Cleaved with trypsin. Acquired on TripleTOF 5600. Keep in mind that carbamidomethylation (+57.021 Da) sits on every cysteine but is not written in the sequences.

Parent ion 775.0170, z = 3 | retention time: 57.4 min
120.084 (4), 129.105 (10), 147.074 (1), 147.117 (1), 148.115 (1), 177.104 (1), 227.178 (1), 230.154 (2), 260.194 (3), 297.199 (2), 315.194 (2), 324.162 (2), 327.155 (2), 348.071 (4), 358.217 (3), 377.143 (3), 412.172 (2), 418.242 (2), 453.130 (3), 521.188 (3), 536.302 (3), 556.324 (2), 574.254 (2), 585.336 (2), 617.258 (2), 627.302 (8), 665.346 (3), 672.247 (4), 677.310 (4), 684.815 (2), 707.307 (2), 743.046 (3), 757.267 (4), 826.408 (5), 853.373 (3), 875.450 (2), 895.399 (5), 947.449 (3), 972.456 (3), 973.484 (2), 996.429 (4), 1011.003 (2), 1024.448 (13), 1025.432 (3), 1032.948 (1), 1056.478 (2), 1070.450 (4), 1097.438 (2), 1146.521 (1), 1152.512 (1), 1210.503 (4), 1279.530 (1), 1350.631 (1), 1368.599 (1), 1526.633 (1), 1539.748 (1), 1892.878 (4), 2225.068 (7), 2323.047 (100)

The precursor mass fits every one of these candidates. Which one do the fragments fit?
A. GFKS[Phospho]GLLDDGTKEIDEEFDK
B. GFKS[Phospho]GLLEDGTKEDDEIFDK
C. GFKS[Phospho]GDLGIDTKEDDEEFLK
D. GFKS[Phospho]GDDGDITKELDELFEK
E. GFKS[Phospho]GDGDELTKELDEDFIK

Answer: C (GFKS[Phospho]GDLGIDTKEDDEEFLK).

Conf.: near certain, 99%
Peak assignments:
ion	m/z
F immonium	120.084
a2	177.104
y2	260.194
internal DEEF	521.188
y4	536.302
b6-H3PO4	574.254
y10^2	627.302
y5	665.346
b6	672.247
y11^2	684.815
y14^2	826.408
y7	895.399
b10-H3PO4	972.456
y18-H3PO4^2	1011.003
y8	1024.448
b10	1070.450
y11-H2O	1350.631
y11	1368.599
b14-NH3	1526.633
y17-H3PO4	1892.878